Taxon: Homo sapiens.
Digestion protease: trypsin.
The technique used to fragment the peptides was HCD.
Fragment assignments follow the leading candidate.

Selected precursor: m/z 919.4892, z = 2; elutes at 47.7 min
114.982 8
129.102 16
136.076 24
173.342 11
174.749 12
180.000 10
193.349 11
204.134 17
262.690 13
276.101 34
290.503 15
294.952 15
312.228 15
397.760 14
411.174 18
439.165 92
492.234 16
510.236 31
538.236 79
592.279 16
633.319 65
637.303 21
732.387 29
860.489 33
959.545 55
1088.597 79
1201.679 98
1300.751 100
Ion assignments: y2 204.13, y6 633.32, y7 732.39, y8 860.49, y9 959.55, y10 1088.60, y11 1201.68, y12 1300.75, b3 276.10, b4 439.17, b5 538.24, b6 637.30, y1-18 129.10, a5 510.24, int(VVI) 312.23, Imm-Y 136.08
Rank 1: SGMYVVIEVKVATQEGK
Assignment confidence: secure, 99%
Alternatives: n/a
Modifications: none; Calculated monoisotopic mass: 1836.9655 Da; Precursor mass error: -0.9 ppm; Matched intensity: 83%; Bonds covered: 10 of 16; Source protein: Gamma-glutamylcyclotransferase (GGCT, O75223); Precursor neutral mass: 1836.964 Da